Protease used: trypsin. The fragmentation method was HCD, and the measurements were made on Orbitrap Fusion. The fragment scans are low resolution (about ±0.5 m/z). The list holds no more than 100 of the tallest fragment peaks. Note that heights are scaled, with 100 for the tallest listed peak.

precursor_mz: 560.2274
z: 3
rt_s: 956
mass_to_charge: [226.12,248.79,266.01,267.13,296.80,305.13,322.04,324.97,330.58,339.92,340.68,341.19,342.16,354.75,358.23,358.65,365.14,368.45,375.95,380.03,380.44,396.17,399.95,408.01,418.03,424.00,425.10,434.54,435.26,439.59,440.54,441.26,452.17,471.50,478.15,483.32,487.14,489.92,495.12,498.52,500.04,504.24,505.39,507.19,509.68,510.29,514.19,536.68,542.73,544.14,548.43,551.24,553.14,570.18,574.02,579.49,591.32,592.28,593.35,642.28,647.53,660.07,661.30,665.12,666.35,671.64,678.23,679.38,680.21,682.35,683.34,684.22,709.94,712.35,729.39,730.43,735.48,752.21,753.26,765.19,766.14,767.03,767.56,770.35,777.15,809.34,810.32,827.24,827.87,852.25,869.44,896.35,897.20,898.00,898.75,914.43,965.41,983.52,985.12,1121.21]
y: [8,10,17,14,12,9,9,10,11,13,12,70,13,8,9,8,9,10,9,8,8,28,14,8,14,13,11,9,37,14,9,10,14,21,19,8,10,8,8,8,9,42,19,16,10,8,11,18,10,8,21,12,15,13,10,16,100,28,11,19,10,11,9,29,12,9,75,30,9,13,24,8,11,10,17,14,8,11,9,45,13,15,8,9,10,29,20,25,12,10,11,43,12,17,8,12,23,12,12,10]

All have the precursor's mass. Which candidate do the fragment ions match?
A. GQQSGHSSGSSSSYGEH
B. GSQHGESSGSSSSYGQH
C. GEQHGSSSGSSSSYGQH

GEQHGSSSGSSSSYGQH, labeled C.

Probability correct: 0.99
Fragment ions:
m/z 591.32: y5
m/z 678.23: y6
m/z 341.19: y3
m/z 765.19: y7
m/z 896.35: b10-H2O
m/z 504.24: y4
m/z 435.26: b4-NH3
m/z 679.38: y6 iso1
m/z 592.28: y5 iso1
m/z 827.24: b9
m/z 683.34: b7
m/z 505.39: y4 iso1
m/z 452.17: b4
m/z 766.14: y7 iso1
m/z 897.20: b10-H2O iso1
m/z 914.43: b10
m/z 852.25: y8
m/z 770.35: b8
m/z 684.22: b7 iso1